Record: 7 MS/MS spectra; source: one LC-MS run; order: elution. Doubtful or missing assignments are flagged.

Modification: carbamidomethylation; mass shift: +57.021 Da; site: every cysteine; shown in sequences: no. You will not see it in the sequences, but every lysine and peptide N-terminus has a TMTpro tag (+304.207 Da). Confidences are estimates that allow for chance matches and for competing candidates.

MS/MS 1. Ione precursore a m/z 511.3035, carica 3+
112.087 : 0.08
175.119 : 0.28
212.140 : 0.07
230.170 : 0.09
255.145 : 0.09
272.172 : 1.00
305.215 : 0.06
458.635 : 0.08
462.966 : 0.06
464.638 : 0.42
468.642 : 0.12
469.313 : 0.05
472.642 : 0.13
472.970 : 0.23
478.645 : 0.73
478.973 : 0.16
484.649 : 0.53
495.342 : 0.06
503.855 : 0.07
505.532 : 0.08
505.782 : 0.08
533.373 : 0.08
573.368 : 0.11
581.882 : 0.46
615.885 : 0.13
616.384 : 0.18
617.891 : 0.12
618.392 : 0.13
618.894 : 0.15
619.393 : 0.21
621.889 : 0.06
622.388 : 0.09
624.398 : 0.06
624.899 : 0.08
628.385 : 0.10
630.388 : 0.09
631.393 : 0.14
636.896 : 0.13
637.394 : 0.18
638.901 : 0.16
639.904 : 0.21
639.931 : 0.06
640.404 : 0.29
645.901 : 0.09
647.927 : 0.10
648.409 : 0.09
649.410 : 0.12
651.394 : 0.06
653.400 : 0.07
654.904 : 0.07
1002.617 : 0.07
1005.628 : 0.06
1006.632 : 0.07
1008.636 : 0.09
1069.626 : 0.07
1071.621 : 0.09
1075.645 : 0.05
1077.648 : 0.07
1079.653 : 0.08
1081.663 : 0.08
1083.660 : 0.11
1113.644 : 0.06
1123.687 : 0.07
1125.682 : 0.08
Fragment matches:
175.119  y1
272.172  y2
503.855  b3(2+)
255.145  y2-NH3
495.342  b3-NH3(2+)
581.882  b5-H3PO4(2+)
478.645  prec-H3PO4(3+)
112.087  immonium R-NH3
305.215  whole tag
Leading candidate: KIRSS[Phospho]PR (high)
Mods: phosphorylation on S5 | Chemical formula: C51[13C]14H117N16[15N]4O19P | Calculated monoisotopic mass: 1530.8893 Da | Explained intensity: 30% | Protein's organism: Homo sapiens

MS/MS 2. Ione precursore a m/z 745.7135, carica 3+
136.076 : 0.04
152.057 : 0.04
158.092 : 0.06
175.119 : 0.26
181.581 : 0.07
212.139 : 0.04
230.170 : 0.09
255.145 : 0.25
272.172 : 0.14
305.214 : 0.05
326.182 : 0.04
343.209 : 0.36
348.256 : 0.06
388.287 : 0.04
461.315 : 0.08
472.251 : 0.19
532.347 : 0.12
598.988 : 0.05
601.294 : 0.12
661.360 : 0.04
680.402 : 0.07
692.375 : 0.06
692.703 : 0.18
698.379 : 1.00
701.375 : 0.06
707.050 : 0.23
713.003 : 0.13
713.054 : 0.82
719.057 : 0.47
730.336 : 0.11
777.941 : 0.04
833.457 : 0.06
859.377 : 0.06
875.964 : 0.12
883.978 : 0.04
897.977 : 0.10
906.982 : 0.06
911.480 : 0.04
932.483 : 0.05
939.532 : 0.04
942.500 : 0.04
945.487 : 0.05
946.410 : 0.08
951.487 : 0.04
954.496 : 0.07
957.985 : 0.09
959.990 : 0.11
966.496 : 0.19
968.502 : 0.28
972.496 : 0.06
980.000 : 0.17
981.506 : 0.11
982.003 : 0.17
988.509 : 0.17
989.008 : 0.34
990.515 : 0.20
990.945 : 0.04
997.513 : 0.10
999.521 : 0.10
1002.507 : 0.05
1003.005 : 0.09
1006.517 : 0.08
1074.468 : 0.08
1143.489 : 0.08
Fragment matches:
175.119  y1
272.172  y2
343.209  y3
472.251  y4
601.294  y5
730.336  y6
859.377  y7
946.410  y8
1074.468  y9
461.315  b1
158.092  y1-NH3
255.145  y2-NH3
326.182  y3-NH3
1143.489  y10-H3PO4
532.347  b4-H3PO4(2+)
833.457  b9-H3PO4(2+)
897.977  b10-H3PO4(2+)
713.054  prec-H3PO4(3+)
305.214  whole tag
Leading candidate: RKTS[Phospho]QSEEEEAPR (high)
Mods: phosphorylation on S4 | Chemical formula: C77[13C]14H154N23[15N]4O35P | Calculated monoisotopic mass: 2234.1189 Da | Explained intensity: 35% | Protein's organism: Homo sapiens

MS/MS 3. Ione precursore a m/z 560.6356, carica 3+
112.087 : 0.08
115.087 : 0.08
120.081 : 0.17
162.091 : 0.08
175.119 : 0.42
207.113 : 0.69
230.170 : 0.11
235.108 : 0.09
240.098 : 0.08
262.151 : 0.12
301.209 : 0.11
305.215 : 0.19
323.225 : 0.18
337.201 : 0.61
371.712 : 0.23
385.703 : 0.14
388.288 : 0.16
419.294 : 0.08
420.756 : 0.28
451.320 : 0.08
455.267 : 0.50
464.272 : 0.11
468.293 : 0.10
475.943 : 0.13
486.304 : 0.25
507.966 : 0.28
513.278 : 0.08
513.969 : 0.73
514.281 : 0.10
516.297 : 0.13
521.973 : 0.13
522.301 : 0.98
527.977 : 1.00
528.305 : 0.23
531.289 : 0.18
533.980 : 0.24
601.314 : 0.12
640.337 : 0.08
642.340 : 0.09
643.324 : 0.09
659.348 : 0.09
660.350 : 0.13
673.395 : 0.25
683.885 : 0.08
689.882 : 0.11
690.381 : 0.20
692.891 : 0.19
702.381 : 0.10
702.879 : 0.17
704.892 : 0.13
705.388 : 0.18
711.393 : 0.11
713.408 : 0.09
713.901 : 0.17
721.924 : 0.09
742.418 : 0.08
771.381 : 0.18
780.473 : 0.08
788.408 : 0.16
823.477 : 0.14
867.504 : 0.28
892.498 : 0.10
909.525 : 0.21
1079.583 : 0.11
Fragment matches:
175.119  y1
486.304  y4
420.756  y7(2+)
673.395  b3
337.201  b3(2+)
468.293  y4-H2O
823.477  y7-NH3
909.525  y8-H3PO4
455.267  y8-H3PO4(2+)
742.418  b4-H3PO4
371.712  b4-H3PO4(2+)
527.977  prec-H3PO4(3+)
112.087  immonium R-NH3
305.215  whole tag
Leading candidate: RPDS[Phospho]PTRPTLR (high)
Mods: phosphorylation on S4 | Chemical formula: C62[13C]7H120N21[15N]2O23P | Calculated monoisotopic mass: 1678.8841 Da | Explained intensity: 34% | Protein's organism: Homo sapiens

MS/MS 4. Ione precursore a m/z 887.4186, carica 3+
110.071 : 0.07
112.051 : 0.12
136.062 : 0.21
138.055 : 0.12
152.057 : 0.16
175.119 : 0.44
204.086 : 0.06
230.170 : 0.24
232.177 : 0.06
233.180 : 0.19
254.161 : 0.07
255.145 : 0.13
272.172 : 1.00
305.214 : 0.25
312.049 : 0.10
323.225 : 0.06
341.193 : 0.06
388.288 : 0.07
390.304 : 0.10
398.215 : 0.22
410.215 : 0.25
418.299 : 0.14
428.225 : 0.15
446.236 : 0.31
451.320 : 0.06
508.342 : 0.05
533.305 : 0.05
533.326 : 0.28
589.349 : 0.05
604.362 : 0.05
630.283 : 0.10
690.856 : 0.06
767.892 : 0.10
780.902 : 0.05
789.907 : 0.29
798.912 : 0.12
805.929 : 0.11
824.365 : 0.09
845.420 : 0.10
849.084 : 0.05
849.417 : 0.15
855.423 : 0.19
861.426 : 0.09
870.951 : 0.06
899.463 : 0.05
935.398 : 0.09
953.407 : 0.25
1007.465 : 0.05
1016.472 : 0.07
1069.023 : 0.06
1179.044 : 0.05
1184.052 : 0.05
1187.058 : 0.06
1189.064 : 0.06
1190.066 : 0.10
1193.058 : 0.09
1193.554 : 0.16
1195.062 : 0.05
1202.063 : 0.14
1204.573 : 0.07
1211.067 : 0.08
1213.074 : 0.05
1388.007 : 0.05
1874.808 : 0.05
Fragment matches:
175.119  y1
272.172  y2
446.236  y4
418.299  b1
533.326  b2
604.362  b3
254.161  y2-H2O
255.145  y2-NH3
341.193  y3-H2O
428.225  y4-H2O
630.283  y6-NH3
824.365  y8-NH3
953.407  y9-NH3
390.304  a1
110.071  immonium H
305.214  whole tag
Leading candidate: IDAS[Phospho]KNEEDEGHSNSSPR (low) / IDASKNEEDEGHSNSS[Phospho]PR (very low)
The fragments leave the site open.
Protein's organism: Homo sapiens

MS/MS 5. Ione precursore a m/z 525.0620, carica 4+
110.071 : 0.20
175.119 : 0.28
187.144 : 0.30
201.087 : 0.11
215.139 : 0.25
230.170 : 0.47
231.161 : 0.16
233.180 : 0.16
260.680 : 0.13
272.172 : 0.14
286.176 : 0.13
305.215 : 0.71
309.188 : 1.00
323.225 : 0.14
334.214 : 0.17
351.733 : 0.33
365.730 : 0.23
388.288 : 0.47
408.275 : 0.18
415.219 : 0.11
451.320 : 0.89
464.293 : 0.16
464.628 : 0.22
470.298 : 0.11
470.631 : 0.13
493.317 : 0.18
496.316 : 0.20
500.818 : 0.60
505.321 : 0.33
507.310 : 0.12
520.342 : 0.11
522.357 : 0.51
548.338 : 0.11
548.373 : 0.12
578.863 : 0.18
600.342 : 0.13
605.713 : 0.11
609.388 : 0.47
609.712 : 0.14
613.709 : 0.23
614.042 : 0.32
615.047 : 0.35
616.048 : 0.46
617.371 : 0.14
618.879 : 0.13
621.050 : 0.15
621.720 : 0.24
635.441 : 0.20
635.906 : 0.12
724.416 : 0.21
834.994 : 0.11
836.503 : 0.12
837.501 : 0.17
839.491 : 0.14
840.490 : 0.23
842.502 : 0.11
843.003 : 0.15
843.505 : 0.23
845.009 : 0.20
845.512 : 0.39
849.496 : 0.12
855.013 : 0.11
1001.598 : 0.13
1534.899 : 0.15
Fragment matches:
451.320  y1
609.388  y3
724.416  y4
578.863  y5(2+)
231.161  b1(2+)
617.371  b3-H3PO4
309.188  b3-H3PO4(2+)
365.730  b4-H3PO4(2+)
305.215  whole tag
Leading candidate: RSS[Phospho]IIKDGTK (high)
Mods: phosphorylation on S3 | Chemical formula: C70[13C]21H161N18[15N]6O28P | Calculated monoisotopic mass: 2096.2176 Da | Explained intensity: 26% | Protein's organism: Homo sapiens

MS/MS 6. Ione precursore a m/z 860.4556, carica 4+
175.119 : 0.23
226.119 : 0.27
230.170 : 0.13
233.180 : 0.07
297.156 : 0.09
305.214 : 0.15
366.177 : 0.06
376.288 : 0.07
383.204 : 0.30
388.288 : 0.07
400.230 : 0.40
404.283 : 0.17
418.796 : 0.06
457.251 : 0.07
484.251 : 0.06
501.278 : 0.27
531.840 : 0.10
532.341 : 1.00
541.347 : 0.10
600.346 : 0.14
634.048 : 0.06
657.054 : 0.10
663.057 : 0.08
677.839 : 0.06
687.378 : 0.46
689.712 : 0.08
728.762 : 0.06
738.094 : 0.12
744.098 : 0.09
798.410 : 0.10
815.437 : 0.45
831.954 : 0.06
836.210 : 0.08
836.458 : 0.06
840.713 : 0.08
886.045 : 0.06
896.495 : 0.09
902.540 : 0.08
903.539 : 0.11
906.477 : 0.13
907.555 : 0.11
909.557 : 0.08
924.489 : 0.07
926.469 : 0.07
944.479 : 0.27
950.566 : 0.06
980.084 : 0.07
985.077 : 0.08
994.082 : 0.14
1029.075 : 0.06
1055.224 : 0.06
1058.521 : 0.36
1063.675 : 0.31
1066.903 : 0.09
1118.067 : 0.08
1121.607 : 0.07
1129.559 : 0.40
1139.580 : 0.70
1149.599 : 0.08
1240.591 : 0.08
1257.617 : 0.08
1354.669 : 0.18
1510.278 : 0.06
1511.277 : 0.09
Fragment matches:
175.119  y1
400.230  y3
501.278  y4
600.346  y5
687.378  y6
815.437  y7
944.479  y8
1058.521  y9
1129.559  y10
1257.617  y11
1354.669  y12
677.839  y12(2+)
1139.580  y21(2+)
404.283  b1
418.796  b2(2+)
383.204  y3-NH3
484.251  y4-NH3
798.410  y7-NH3
926.469  y8-H2O
1240.591  y11-NH3
1063.675  b5-H3PO4
532.341  b5-H3PO4(2+)
950.566  b13-H3PO4(2+)
994.082  b14-H3PO4(2+)
1511.277  b23-H2O(2+)
376.288  a1
226.119  PQ internal
297.156  PQA internal
305.214  whole tag
Leading candidate: VKSGT[Phospho]PPRQGSITSPQANEQSVTPQR (moderate) / VKS[Phospho]GTPPRQGSITSPQANEQSVTPQR (very low)
The fragments leave the site open.
Protein's organism: Homo sapiens

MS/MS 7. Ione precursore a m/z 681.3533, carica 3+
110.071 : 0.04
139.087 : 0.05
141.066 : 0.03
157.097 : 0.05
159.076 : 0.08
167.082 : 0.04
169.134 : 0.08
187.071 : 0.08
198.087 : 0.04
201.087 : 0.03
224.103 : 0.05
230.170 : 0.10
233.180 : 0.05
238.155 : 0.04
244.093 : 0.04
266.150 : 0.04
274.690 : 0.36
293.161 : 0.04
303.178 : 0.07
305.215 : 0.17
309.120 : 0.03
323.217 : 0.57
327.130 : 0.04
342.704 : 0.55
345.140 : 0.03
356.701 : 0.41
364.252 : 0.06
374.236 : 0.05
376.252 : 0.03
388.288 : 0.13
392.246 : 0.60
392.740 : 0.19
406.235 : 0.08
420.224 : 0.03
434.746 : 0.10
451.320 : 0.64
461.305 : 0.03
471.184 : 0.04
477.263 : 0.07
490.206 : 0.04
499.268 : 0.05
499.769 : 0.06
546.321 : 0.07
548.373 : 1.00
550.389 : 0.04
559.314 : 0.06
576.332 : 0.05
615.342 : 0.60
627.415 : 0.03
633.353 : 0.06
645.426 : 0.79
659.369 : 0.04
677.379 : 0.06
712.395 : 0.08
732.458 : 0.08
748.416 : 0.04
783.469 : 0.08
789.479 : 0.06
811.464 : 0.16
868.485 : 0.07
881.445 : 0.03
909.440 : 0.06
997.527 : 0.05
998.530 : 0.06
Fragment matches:
451.320  y1
548.373  y2
274.690  y2(2+)
645.426  y3
323.217  y3(2+)
732.458  y4
789.479  y5
392.246  b1
546.321  b3
909.440  b6
627.415  y3-H2O
615.342  b4-H3PO4
712.395  b5-H3PO4
811.464  b6-H3PO4
868.485  b7-H3PO4
997.527  b8-H3PO4
364.252  a1
461.305  a2
881.445  a6
141.066  GT-H2O internal
157.097  VG internal
159.076  GT internal
187.071  GE internal
244.093  GEG internal
345.140  GEGT internal
305.215  whole tag
998.530  b8-H3PO4 iso1
Leading candidate: SPGS[Phospho]PVGEGTGSPPK (very high)
Mods: phosphorylation on S4 | Chemical formula: C73[13C]14H143N18[15N]4O31P | Calculated monoisotopic mass: 2041.0378 Da | Explained intensity: 66% | Protein's organism: Homo sapiens

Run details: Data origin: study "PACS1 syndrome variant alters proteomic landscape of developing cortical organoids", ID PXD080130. The sample was sourced from Homo sapiens. Conditions of this sample: material: cortical organoids. Digestion was done with trypsin. How were the spectra acquired? On Orbitrap Fusion Lumos, using HCD.